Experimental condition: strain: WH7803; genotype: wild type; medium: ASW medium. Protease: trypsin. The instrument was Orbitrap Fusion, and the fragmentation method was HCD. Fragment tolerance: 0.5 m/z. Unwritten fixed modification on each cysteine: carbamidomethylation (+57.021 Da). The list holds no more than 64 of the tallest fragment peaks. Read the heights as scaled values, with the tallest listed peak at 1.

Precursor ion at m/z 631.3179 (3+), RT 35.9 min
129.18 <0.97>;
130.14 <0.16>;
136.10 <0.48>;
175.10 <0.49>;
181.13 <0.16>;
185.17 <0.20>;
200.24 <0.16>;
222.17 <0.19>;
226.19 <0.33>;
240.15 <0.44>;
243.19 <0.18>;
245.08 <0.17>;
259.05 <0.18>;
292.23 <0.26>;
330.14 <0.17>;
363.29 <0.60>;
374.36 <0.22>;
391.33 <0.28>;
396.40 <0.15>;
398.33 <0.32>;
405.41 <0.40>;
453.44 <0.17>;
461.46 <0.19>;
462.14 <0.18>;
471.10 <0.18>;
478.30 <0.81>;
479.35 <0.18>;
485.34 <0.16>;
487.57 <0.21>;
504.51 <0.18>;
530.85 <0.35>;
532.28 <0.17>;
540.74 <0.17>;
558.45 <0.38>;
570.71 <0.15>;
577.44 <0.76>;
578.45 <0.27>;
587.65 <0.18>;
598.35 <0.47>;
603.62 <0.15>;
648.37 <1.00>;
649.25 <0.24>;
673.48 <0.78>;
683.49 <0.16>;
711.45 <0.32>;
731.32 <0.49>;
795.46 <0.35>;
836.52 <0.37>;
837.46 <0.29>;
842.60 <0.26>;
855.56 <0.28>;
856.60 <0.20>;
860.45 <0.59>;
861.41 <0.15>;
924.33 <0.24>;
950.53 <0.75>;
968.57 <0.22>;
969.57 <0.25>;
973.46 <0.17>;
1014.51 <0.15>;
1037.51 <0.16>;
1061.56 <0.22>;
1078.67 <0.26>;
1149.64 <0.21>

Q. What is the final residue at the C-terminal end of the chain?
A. R (arginine).

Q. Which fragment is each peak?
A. y1 +R 175.10 | y3 +TS 363.29 | y4 +D 478.30 | y5 +V 577.44 | y6 +A 648.37 | y7 +M[Oxidation] 795.46 | y7++ 398.33 | y9 +LE 1037.51 | b8 855.56 | b9 +L 968.57 | y4 13C 479.35 | y5 13C 578.45 | y6 13C 649.25

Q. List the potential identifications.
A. EKPKGDSLLEM[Oxidation]AVDTSR (prob. 0.99)

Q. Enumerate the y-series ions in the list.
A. y1, y3, y4, y5, y6, y7 and y9.